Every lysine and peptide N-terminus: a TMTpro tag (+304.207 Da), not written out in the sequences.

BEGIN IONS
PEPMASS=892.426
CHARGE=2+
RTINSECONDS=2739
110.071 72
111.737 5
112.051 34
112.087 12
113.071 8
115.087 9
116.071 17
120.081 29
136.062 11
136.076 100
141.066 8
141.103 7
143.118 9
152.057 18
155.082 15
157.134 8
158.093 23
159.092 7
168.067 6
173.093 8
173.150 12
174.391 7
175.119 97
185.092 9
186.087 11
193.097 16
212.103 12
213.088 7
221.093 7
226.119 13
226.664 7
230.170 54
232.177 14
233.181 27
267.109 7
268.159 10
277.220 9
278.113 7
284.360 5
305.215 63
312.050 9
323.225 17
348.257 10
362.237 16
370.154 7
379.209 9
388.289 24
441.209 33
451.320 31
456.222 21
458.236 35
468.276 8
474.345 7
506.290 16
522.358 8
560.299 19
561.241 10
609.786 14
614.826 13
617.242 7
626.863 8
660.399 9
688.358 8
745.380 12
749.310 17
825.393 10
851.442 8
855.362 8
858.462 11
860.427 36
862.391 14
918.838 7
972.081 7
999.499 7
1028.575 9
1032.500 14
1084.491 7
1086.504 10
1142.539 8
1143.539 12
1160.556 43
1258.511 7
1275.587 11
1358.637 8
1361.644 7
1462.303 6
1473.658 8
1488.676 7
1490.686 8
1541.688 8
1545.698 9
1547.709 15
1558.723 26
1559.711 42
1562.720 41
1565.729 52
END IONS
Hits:
* GM(ox)DQGLLGMCPGER (prob. 99%)
Formula: C66[13C]7H123N19[15N]2O24S3; Calculated monoisotopic mass: 1782.8388 Da; Explained intensity: 31%; Bonds covered: 9 of 13; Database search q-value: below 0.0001; Taxon: Homo sapiens
Ion assignments: 175.119 y1+, 458.236 y4+, 561.241 y5+, 749.310 y7+, 862.391 y8+, 1032.500 y10+, 1160.556 y11+, 1275.587 y12+, 362.237 b1+, 158.093 y1-NH3+, 441.209 y4-NH3+, 1142.539 y11-H2O+, 1143.539 y11-NH3+, 560.299 b3-CH4SO+, 688.358 b4-CH4SO+, 745.380 b5-CH4SO+, 858.462 b6-CH4SO+, 1028.575 b8-CH4SO+, 860.427 precursor-CH4SO++, 112.087 imm. R-NH3, 305.215 tag ion

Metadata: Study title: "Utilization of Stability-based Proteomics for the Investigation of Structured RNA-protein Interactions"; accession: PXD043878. Organism: Homo sapiens. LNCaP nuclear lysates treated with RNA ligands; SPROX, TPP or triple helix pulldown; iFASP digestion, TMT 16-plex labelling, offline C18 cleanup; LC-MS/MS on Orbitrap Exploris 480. The sample: strain: LNCaP; material: nuclear lysate. The protein sample was treated with trypsin for digestion. Which instrument and fragmentation? Orbitrap Exploris 480 and HCD.